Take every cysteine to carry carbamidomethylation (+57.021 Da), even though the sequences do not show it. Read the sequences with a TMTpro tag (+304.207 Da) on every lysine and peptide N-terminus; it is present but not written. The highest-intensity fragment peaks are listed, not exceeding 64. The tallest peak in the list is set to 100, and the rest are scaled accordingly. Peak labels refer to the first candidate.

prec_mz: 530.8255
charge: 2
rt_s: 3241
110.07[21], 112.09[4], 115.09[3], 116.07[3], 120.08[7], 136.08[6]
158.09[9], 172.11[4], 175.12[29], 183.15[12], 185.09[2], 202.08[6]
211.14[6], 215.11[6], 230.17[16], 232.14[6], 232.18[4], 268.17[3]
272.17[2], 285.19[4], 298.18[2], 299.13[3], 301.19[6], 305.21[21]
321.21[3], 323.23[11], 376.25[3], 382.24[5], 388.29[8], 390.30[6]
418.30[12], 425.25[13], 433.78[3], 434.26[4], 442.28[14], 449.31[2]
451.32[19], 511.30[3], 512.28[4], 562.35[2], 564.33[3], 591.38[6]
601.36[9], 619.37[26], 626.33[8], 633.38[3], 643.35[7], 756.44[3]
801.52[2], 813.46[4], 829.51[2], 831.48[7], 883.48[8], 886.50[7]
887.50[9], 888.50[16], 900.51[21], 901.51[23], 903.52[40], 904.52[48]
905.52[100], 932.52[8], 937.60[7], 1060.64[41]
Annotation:
175.12 → y1
232.14 → y2
442.28 → y4
643.35 → y6
418.30 → b1
619.37 → b3
829.51 → b5
158.09 → y1-NH3
215.11 → y2-NH3
425.25 → y4-NH3
511.30 → y5-H2O
512.28 → y5-NH3
626.33 → y6-NH3
601.36 → b3-H2O
390.30 → a1
591.38 → a3
801.52 → a5
1060.64 → precursor
268.17 → internal PIG
298.18 → internal SPI
299.13 → internal NSP
112.09 → R-NH3 immonium
305.21 → whole tag
Peptide: LNSPIGR
Posterior probability: 0.85
Chemical formula: C40[13C]7H82N12[15N]2O13
Monoisotopic mass: 1059.6361 Da
Error: +0.3 ppm
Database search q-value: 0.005
From protein: DNA-directed RNA polymerase II subunit RPB2 (Polr2b, Q8CFI7)
Protein positions: 485-491
Organism: Mus musculus
Stretches of unproven order: N2-S3, P4-I5

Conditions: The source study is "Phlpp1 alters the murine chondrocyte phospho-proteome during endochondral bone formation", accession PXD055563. Origin (species): Mus musculus. Proteolysis was carried out with trypsin. The mass spectrometer was Orbitrap Fusion Lumos.